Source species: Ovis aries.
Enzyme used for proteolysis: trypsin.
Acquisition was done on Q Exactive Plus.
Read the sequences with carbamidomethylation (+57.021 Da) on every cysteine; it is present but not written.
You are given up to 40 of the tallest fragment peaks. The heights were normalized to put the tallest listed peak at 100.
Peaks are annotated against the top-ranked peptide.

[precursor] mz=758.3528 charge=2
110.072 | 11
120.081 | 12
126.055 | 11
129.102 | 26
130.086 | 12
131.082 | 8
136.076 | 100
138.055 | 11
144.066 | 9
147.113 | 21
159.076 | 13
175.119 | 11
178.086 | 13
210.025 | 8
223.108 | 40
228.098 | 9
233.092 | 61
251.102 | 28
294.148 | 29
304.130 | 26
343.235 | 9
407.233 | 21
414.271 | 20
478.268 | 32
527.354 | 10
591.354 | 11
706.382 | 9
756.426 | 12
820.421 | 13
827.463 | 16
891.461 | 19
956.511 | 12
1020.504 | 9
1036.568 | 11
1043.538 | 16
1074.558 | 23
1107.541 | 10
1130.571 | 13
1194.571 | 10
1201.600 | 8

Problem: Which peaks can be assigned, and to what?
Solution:
y1 147.11
y2 294.15
y3 407.23
y4 478.27
y5 591.35
y6 706.38
y7 820.42
y8 891.46
y9 1020.50
y10 1107.54
y11 1194.57
b2 251.10
y1-H2O 129.10
y1-NH3 130.09
y3-CH4SO 343.24
y4-CH4SO 414.27
y5-CH4SO 527.35
y7-CH4SO 756.43
y8-CH4SO 827.46
y9-CH4SO 956.51
y10-CH4SO 1043.54
y11-CH4SO 1130.57
y12-CH4SO 1201.60
b2-H2O 233.09
b3-H2O 304.13
a2 223.11
int SA-CO 131.08
int SA 159.08
Imm-Y 136.08

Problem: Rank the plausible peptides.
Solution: YSASSEANDIALM[Oxidation]K, 0.99

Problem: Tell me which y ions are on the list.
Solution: y1, y2, y3, y4, y5, y6, y7, y8, y9, y10 and y11.

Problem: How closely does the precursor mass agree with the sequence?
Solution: With a calculated m/z of 758.3534, the error comes to -0.8 ppm.